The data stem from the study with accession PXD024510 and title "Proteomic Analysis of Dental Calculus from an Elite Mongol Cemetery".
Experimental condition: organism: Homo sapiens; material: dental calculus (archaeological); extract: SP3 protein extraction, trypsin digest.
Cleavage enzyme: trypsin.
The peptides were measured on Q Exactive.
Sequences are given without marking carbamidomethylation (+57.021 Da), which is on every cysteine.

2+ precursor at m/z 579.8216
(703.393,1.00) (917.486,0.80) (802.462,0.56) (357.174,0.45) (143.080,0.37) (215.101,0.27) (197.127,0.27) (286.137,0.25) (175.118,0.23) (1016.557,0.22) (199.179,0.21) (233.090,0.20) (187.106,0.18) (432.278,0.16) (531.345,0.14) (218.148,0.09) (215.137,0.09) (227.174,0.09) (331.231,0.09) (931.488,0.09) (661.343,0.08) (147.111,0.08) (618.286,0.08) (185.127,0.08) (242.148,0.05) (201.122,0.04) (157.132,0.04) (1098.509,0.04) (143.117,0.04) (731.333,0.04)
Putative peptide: AAVDVGDVTLAK
Match probability: 99%
Next best: none
Modifications: none; Elemental formula: C50H87N13O18; Cleavages seen: 9 of 11; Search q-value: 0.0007; Measured neutral mass: 1157.629 Da
Fragment annotation: 147.11 is y1, 218.15 is y2, 331.23 is y3, 432.28 is y4, 531.35 is y5, 703.39 is y7, 802.46 is y8, 917.49 is y9, 1016.56 is y10, 143.08 is b2, 242.15 is b3, 357.17 is b4, 201.12 is y2-NH3, 157.13 is int(LA-CO), 185.13 is int(LA), 187.11 is int(VD-CO), 197.13 is int(TL-H2O), 215.10 is int(VD), 215.14 is int(TL), 286.14 is int(AVD)